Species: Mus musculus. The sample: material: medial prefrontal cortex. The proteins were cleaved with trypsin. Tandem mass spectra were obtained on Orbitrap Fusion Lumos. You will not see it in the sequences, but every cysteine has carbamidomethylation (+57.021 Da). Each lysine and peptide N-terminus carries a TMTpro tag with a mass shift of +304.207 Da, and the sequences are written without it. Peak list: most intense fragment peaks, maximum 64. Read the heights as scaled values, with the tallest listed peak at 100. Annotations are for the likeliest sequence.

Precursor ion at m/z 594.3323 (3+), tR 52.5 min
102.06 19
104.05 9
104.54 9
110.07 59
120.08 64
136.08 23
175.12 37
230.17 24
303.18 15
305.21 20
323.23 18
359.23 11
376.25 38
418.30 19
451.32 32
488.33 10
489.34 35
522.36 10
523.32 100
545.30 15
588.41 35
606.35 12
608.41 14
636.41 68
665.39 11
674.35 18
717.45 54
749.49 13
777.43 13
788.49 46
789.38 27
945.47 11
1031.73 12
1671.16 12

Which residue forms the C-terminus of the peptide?
R, that is, arginine.

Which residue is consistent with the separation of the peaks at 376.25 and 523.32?
A residue mass of 147.07, that of phenylalanine (F), matches the observed gap of 147.07.

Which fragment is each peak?
102.06 → Imm-E
120.08 → Imm-F
175.12 → y1
303.18 → y2
305.21 → cleaved tag
376.25 → b1
523.32 → b2
545.30 → y4
608.41 → a3
636.41 → b3
674.35 → y5
749.49 → b4
789.38 → y6
945.47 → y8

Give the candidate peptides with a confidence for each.
AFLLSGVDELEQR (99%)

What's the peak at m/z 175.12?
The peak at m/z 175.12 is y1: the last residue (R), charge 1+.

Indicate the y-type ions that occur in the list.
y1, y2, y4, y5, y6 and y8.